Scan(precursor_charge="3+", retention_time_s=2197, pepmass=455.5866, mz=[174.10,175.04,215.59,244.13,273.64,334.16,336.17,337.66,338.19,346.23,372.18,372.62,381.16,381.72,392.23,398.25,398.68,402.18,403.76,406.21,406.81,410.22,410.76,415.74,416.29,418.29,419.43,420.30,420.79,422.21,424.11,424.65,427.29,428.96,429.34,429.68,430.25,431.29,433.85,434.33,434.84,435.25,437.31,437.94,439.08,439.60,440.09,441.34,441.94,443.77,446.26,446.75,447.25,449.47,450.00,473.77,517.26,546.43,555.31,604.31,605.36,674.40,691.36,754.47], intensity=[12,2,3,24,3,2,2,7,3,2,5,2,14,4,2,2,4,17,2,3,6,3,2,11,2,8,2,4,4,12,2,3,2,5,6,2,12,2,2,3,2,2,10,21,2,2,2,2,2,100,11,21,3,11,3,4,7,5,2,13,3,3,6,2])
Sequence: [TMTpro]-IQQSSSPGTR
Est. probability: 99%
PTMs: a TMTpro tag on the N-terminus
Elemental formula: C50[13C]7H98N16[15N]2O20
Calculated monoisotopic mass: 1363.7380 Da
Share of listed intensity explained: 17%
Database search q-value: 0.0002
Protein: FAD-binding domain-containing protein (KY5_0682c, A0A291Q1T5)
Location: 4-13
Order not fixed by the main ion series: P7-R10
Peak annotations:
| m/z | ion |
|---|---|
| 430.25 | y4 |
| 517.26 | y5 |
| 604.31 | y6 |
| 691.36 | y7 |
| 346.23 | y7++ |
| 410.22 | y8++ |
| 418.29 | b1 |
| 546.43 | b2 |
| 674.40 | b3 |
| 415.74 | b5-H2O++ |
| 419.43 | b1 isotope |
| 431.29 | y4 isotope |
| 605.36 | y6 isotope |

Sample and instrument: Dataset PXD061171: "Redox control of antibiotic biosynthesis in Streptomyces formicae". This sample is of Streptomyces formicae origin. The sample: material: whole-cell biomass; medium: SFM agar; time: 5 days growth. Protein digestion was performed with trypsin. Instrument and fragmentation method: Orbitrap Eclipse, CID. MS2 resolution: low (0.5 m/z tolerance).